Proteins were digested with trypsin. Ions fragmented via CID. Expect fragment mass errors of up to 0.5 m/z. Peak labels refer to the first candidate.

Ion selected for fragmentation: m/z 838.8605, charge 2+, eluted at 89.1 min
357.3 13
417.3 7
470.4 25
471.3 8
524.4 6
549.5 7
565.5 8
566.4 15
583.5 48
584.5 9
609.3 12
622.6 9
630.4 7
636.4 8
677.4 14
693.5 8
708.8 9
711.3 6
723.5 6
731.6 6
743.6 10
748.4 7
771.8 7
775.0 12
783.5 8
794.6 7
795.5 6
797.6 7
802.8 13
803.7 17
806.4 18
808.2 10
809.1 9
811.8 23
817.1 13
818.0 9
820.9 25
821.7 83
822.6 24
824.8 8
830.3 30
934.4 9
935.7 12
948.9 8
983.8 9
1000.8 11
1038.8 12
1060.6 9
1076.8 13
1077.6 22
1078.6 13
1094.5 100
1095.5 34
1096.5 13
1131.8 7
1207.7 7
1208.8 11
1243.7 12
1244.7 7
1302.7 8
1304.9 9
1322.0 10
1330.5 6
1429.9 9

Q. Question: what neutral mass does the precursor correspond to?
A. The neutral mass is 1675.706 Da, from (m/z − 1.00728) × 2.

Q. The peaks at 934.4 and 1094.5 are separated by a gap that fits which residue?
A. Taking the difference yields 160.1, in agreement with cysteine (C) with carbamidomethylation, residue mass 160.0.

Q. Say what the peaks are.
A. y6 (677.4), y7 (806.4), y8 (934.4), y9 (1094.5), y10 (1207.7), b3 (357.3), b4 (470.4), b5 (583.5), b6 (743.6), b10 (1243.7), y4-NH3 (417.3), y11-H2O (1302.7), b5-H2O (565.5), b5-NH3 (566.4), b4 isotope (471.3), b5 isotope (584.5), y9 isotope (1095.5), b10 isotope (1244.7)

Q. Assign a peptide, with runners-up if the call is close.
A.
1. NIELIC[Carbamidomethyl]QENEGEND, probability 0.99

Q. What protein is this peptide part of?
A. Microtubule-associated protein RP/EB family member 1 (MAPRE1, Q15691), residues 223 to 236.

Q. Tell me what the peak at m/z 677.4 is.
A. Peak m/z 677.4 -> y6: the last 6 residues (NEGEND), charge 1+.